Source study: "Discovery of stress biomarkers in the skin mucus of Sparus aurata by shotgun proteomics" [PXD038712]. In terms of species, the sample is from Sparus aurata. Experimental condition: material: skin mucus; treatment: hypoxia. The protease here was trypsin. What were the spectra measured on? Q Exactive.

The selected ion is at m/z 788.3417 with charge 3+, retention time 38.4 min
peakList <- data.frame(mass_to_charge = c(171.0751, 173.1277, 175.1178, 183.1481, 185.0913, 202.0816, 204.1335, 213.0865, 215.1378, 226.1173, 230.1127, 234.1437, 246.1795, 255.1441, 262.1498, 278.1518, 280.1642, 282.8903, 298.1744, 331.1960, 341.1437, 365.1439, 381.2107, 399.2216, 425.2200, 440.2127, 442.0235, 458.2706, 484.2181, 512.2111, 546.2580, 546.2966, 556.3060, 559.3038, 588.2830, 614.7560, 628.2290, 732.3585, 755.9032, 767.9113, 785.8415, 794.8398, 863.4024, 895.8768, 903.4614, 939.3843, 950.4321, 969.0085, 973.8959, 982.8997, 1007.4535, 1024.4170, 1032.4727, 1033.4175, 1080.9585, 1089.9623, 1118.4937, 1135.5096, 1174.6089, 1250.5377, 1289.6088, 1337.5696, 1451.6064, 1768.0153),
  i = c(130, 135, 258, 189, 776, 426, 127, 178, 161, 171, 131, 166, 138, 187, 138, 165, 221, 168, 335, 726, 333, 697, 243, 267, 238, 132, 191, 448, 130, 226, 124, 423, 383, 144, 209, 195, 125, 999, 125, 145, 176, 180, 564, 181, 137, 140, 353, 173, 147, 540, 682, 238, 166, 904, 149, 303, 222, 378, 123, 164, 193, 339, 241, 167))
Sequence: SPLTSSSDHNSDQGSMGEGNLSR
Posterior probability: 99%
Competing matches: -
Mods: none
Calculated mass: 2362.0091 Da
Backbone bonds with an ion: 17 of 22
Protein match: BAR/IMD domain-containing adapter protein 2-like 1 (BAIAP2L1, A0A671W163)
Species: Sparus aurata
Neutral mass: 2362.003 Da
Residues whose order the peaks leave open: S1-P2, S7-D8, G17-E18, G19-L21
Fragment annotation:
175.1178 → y1
262.1498 → y2
546.2966 → y5
732.3585 → y7
863.4024 → y8
950.4321 → y9
1007.4535 → y10
1135.5096 → y11
1250.5377 → y12
1337.5696 → y13
1451.6064 → y14
794.8398 → y15^2
895.8768 → y17^2
939.3843 → y18^2
982.8997 → y19^2
1033.4175 → y20^2
1089.9623 → y21^2
185.0913 → b2
298.1744 → b3
399.2216 → b4
614.7560 → b12^2
1118.4937 → y11-17
785.8415 → y15-18^2
973.8959 → y19-18^2
1024.4170 → y20-18^2
1080.9585 → y21-18^2
280.1642 → b3-18
381.2107 → b4-18
202.0816 → internal NS
215.1378 → internal LT